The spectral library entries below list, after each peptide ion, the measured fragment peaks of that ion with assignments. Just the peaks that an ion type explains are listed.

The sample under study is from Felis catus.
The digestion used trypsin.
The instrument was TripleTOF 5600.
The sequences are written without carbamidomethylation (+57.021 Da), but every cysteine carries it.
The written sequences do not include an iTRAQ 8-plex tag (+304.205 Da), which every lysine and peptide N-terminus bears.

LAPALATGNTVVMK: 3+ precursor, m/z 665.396
305.21	176	whole tag
390.30	68	a1
418.29	595	b1
451.31	389	y1
461.34	68	a2
489.33	999	b2
582.35	453	y2
586.39	73	b3
629.42	111	a4
657.42	789	b4
681.42	416	y3
742.51	99	a5
770.50	418	b5
780.48	100	y4
841.54	294	b6
942.58	94	b7
1196.69	108	b10-H2O
P(correct): 99%

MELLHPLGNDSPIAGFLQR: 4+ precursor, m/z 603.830
104.05	59	immonium M
110.07	231	immonium H
175.12	152	y1
183.15	330	internal PL-CO
211.14	102	internal PL
235.12	71	internal HP
276.13	91	internal AGF
286.15	105	y2-NH3
303.18	70	y2
305.21	137	whole tag
382.21	131	internal PLGN
399.24	67	y3-NH3
416.26	109	y3
436.25	185	b1
563.34	98	y4
565.30	369	b2
598.35	60	b8^2
620.35	762	y5
650.38	63	a3
678.37	361	b3
691.39	999	y6
712.89	158	b10^2
791.46	499	b4
804.48	179	y7
900.53	234	a5
901.52	205	y8
928.52	163	b5
1309.73	123	b9
1424.73	198	b10
1483.80	65	a11
1493.76	288	b11-H2O
1494.74	57	b11-NH3
1511.79	283	b11
P(correct): 99%

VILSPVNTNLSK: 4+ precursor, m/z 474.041
284.16	44	internal SPV
305.21	257	whole tag
311.17	111	internal PVN
374.23	46	y4-H2O^2
376.29	121	a1
404.28	999	b1
451.32	411	y1
489.38	50	a2
517.37	416	b2
538.35	399	y2
630.44	113	b3
651.43	56	y3
717.50	77	b4
P(correct): 99%